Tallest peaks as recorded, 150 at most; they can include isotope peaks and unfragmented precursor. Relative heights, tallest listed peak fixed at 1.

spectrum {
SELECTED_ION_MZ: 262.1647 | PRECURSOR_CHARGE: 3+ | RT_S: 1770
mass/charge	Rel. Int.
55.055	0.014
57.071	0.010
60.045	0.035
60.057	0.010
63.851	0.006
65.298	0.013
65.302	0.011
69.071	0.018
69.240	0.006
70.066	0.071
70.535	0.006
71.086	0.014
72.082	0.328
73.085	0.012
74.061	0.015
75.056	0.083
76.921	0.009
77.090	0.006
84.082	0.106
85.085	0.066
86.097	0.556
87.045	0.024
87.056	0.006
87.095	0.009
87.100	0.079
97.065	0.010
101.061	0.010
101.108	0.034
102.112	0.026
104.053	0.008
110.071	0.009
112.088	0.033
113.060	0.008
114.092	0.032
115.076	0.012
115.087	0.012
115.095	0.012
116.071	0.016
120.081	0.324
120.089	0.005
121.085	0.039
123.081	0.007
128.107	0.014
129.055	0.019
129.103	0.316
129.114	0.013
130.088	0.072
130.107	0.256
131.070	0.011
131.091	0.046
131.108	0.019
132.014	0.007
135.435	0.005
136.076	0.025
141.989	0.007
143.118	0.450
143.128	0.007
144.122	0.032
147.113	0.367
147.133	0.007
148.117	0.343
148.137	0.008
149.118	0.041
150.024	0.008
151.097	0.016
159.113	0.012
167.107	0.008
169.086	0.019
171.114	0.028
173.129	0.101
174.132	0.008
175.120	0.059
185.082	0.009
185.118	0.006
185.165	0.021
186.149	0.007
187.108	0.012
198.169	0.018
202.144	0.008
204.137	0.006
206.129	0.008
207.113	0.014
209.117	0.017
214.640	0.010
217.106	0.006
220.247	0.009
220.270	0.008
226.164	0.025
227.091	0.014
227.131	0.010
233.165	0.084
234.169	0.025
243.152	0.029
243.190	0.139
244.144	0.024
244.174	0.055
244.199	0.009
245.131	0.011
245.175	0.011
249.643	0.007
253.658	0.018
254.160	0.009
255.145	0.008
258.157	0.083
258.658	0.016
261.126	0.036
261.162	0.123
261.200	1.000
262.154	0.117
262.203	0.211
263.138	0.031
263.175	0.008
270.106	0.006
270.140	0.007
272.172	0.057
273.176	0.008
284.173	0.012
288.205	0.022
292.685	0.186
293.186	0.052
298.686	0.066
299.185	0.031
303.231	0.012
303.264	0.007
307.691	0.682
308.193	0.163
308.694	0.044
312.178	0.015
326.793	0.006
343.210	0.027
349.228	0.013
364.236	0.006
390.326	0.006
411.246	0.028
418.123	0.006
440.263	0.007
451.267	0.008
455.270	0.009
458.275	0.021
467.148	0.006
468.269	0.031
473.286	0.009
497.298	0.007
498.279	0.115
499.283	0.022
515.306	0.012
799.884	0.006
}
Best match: GIVSRPR (prob. 0.95)
Calculated monoisotopic mass: 783.4715 Da; Precursor error: +1.0 ppm; Bonds covered: 6 of 6; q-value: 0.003; Source protein: Uridine 5'-monophosphate synthase (UMPS, P11172); Taxon: Homo sapiens
Identified fragments: y1 at 175.120; y2 at 272.172; y3^2+ at 214.640; y4 at 515.306; y4^2+ at 258.157; y5^2+ at 307.691; y6^2+ at 364.236; b2 at 171.114; y2-H2O at 254.160; y2-NH3 at 255.145; y3-NH3 at 411.246; y3-NH3^2+ at 206.129; y4-H2O at 497.298; y4-NH3 at 498.279; y4-NH3^2+ at 249.643; y5-H2O^2+ at 298.686; a2 at 143.118; internal VS-CO at 159.113; internal VS at 187.108; internal VSR at 343.210; internal VSRP at 440.263; Imm-S at 60.045; Imm-P at 70.066; Imm-V at 72.082; Imm-L/I at 86.097; Imm-R-NH3 at 112.088; Imm-R at 129.114; Imm-V isotope at 73.085; a2 isotope at 144.122; y4^2+ isotope at 258.658; y2 isotope at 273.176; y5-H2O^2+ isotope at 299.185; y5^2+ isotope at 308.193; y5^2+ 2nd isotope at 308.694; y4-NH3 isotope at 499.283

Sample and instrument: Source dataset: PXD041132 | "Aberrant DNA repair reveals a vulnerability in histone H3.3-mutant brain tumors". Sample source (organism): Homo sapiens. Recorded for this sample: strain: U2OS; material: cells (histone gel bands from total extract). Cleavage enzyme: trypsin. Run on Q Exactive HF, fragmented with HCD.